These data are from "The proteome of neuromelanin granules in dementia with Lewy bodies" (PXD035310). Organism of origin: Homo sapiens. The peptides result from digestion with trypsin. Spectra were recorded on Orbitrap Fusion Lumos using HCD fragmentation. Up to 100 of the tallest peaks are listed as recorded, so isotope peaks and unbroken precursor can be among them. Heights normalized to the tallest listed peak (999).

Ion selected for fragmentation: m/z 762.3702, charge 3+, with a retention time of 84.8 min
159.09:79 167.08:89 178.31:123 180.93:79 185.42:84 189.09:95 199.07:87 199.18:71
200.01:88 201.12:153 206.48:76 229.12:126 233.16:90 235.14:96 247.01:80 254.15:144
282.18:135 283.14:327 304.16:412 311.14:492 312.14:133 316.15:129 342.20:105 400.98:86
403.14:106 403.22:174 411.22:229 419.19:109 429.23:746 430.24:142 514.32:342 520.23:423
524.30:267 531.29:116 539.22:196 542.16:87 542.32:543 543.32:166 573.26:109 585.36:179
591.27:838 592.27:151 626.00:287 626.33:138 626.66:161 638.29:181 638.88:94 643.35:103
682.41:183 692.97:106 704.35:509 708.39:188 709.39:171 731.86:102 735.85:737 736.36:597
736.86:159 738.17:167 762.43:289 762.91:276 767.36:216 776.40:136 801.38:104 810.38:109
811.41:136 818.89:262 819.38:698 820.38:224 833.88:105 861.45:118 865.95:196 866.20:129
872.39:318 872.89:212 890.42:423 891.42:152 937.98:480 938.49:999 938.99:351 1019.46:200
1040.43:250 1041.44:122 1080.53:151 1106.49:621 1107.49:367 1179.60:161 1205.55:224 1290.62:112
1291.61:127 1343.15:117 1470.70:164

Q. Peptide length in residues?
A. Length: 21 residues.

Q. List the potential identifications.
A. LSVEIP[+15.9949]C[+57.0215]PPAVSEADLATDER
ID confidence: 90%

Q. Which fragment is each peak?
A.
591.27	y5
429.23	b4
735.85	y14^2+
819.38	y7
1106.49	y10
736.36	y14^2+ M+1
542.32	b5
704.35	y6
890.42	y8
520.23	y4
304.16	y2
1107.49	y10 M+1
514.32	a5
872.39	y16^2+
524.30	b5-H2O
411.22	b4-H2O
820.38	y7 M+1
1205.55	y11
872.89	y16^2+ M+1
1019.46	y9
539.22	internal P[+15.9949]C[+57.0215]PPA
638.29	internal P[+15.9949]C[+57.0215]PPAV
543.32	b5 M+1
1470.70	y14
1179.60	b11
736.86	y14^2+ M+2
201.12	b2
891.42	y8 M+1
592.27	y5 M+1
1080.53	b10
430.24	b4 M+1
282.18	b3-H2O
316.15	internal SVE
229.12	internal VE
419.19	y3
573.26	y5-H2O
403.14	internal SEAD
342.20	internal VEI

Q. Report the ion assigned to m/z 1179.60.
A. The ion at m/z 1179.60 is b11, corresponding to the first 11 residues (LSVEIPCPPAV), charge 1+.